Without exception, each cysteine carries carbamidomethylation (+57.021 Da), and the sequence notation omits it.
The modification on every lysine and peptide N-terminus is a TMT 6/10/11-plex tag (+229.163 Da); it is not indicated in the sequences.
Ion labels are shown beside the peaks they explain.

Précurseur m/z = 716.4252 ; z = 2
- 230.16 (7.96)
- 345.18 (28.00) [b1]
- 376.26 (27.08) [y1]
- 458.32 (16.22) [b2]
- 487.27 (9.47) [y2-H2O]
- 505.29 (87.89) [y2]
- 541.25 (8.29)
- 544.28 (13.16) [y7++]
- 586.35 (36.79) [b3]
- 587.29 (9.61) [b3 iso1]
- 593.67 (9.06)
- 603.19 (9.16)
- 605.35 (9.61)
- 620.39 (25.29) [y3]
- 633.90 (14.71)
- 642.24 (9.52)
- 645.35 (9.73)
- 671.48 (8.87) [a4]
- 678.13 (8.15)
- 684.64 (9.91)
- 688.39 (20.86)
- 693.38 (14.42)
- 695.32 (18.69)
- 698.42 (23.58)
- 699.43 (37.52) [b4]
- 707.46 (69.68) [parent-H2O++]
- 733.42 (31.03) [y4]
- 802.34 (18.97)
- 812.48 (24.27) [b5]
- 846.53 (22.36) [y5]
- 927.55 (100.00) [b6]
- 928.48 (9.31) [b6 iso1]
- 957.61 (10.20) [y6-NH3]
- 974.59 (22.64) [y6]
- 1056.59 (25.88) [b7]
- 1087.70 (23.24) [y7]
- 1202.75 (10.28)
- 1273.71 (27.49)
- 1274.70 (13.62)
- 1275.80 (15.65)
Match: DIQIIDEK
Confidence: high
Precursor mass error: -1.9 ppm | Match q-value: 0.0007 | From protein: medium-chain acyl-CoA ligase (Acsm1, A0A0G2K125) | Protein's organism: Rattus norvegicus | Observed mass: 1430.836 Da | Specificity: one end was not made by the enzyme

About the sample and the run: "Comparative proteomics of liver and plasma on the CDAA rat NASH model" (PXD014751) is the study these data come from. Sample species: Rattus norvegicus. Recorded for this sample: strain: Han Wistar (RjHan:WI); time: 12 weeks on diet; diet: CDAA and CSAA animals mixed in one TMT plex. Enzyme: trypsin. Precursors were fragmented using CID; instrument: Orbitrap Fusion Lumos. MS2 resolution: low (0.5 m/z tolerance).